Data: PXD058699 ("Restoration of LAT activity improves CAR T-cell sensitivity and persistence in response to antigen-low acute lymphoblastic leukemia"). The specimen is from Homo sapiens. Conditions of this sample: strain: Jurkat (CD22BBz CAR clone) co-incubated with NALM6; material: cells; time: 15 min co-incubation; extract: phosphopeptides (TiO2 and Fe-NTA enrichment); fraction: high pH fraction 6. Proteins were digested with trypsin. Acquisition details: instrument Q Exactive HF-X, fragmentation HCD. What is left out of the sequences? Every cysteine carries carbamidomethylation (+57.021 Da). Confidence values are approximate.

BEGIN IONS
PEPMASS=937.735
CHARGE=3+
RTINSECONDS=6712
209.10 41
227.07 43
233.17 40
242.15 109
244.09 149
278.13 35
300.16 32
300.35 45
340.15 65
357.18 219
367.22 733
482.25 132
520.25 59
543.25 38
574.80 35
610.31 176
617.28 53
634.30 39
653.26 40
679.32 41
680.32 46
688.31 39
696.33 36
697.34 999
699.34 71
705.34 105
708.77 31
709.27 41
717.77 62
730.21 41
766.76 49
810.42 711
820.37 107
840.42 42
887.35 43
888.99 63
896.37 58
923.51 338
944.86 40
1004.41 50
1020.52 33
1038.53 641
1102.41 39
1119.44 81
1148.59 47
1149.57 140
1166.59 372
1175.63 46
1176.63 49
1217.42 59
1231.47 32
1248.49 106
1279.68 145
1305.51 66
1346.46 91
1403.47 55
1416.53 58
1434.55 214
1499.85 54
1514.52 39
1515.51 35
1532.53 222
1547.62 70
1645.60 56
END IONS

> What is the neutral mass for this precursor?
Taking the proton mass 1.00728 off the m/z and then multiplying by 3 gives 2810.183 Da.

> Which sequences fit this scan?
K(+4)EEENADS(ph)DDEGELQDLLSQDWR(+6)
Conf.: 0.99

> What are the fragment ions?
* 242.15 = int LQ
* 244.09 = int EN
* 300.16 = int GEL
* 357.18 = int LQD
* 367.22 = y2
* 482.25 = y3
* 520.25 = b4
* 574.80 = y9-H2O^2
* 610.31 = y4
* 617.28 = b5-NH3
* 634.30 = b5
* 653.26 = b12-H3PO4^2
* 679.32 = y5-H2O
* 680.32 = y5-NH3
* 688.31 = b6-NH3
* 697.34 = y5
* 705.34 = b6
* 717.77 = b13-H3PO4^2
* 766.76 = b13^2
* 810.42 = y6
* 820.37 = b7
* 887.35 = b15^2
* 923.51 = y7
* 944.86 = b16^2
* 1004.41 = b9-H3PO4
* 1020.52 = y8-H2O
* 1038.53 = y8
* 1119.44 = b10-H3PO4
* 1148.59 = y9-H2O
* 1149.57 = y9-NH3
* 1166.59 = y9
* 1217.42 = b10
* 1248.49 = b11-H3PO4
* 1279.68 = y10
* 1305.51 = b12-H3PO4
* 1346.46 = b11
* 1403.47 = b12
* 1434.55 = b13-H3PO4
* 1514.52 = b13-H2O
* 1515.51 = b13-NH3
* 1532.53 = b13
* 1547.62 = b14-H3PO4
* 1645.60 = b14

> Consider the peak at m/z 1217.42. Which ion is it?
That peak, m/z 1217.42, is b10: the first 10 residues (KEEENADSDD), charge 1+.